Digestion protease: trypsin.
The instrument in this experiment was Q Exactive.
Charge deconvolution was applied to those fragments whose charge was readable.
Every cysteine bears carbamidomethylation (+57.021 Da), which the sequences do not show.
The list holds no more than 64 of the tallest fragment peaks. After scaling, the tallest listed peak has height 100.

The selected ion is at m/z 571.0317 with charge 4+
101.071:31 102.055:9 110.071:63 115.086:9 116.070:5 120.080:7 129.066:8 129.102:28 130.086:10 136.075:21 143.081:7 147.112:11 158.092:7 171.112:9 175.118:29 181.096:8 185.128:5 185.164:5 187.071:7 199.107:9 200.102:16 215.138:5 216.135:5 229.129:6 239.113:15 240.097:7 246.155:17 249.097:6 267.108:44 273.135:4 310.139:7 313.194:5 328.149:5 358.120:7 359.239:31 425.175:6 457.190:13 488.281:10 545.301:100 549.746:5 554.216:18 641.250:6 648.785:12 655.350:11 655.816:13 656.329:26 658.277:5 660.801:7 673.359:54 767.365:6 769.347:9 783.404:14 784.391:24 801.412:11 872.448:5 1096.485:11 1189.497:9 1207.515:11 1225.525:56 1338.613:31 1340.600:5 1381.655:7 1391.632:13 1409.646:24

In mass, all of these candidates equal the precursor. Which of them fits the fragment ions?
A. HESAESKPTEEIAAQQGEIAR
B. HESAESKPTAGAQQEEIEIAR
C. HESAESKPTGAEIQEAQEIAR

Choice A (HESAESKPTEEIAAQQGEIAR).

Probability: 99%
Fragment annotation: 101.071 [immonium Q], 102.055 [immonium E], 110.071 [immonium H], 115.086 [internal AA-CO], 143.081 [internal AA], 158.092 [y1-NH3], 171.112 [internal PT-CO], 175.118 [y1], 181.096 [internal PT-H2O], 185.128 [internal IA], 187.071 [internal GE], 199.107 [internal PT], 200.102 [internal AQ], 216.135 [internal SK], 229.129 [y2-NH3], 239.113 [a2], 246.155 [y2], 249.097 [b2-H2O], 267.108 [b2], 310.139 [internal PTE-H2O], 328.149 [internal PTE], 359.239 [y3], 425.175 [b4], 457.190 [internal PTEE], 488.281 [y4], 545.301 [y5], 554.216 [b5], 641.250 [b6], 655.350 [y6-H2O], 656.329 [y6-NH3], 660.801 [b12-H2O²⁺], 673.359 [y6], 769.347 [b7], 783.404 [y7-H2O], 784.391 [y7-NH3], 801.412 [y7], 872.448 [y8], 1096.485 [b10], 1207.515 [b11-H2O], 1225.525 [b11], 1338.613 [b12], 1381.655 [a13], 1391.632 [b13-H2O], 1409.646 [b13]